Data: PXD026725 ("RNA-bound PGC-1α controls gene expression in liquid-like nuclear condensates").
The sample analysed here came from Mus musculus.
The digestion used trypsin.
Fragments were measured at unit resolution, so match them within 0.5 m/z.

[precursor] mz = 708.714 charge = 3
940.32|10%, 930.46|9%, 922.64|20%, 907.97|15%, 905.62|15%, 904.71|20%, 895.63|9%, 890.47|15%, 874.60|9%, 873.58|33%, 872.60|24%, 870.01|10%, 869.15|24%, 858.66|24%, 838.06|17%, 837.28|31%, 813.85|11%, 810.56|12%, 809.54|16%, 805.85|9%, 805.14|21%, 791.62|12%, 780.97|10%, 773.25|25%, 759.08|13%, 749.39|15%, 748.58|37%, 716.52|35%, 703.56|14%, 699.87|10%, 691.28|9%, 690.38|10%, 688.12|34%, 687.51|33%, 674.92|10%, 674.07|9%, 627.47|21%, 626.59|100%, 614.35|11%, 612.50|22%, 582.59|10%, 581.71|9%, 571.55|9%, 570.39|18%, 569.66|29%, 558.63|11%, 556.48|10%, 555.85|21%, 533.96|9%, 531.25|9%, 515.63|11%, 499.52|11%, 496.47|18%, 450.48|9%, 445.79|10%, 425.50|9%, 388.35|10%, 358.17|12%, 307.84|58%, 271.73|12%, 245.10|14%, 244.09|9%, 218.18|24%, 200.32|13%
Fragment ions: 626.59: b10++, 307.84: b5++, 748.58: b12++, 873.58: y8, 218.18: y2, 869.15: b14++, 904.71: b15++, 496.47: b8++, 890.47: b7, 614.35: b5, 388.35: y4, 445.79: b7++, 674.92: b11++, 244.09: b2, 874.60: y8 iso1
First choice: SRRVDFETFLPM(+15.99)LQAVAK, probability 0.99
PTMs: oxidation on M12 | Elemental formula: C95H154N26O27S | Cleavages seen: 10 of 17 | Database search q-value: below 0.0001 | Species: Mus musculus | Neutral mass: 2123.120 Da | Stretches of unproven order: S1-R2, R3-D5, F6-E7, F9-L10, L13-Q14, A17-K18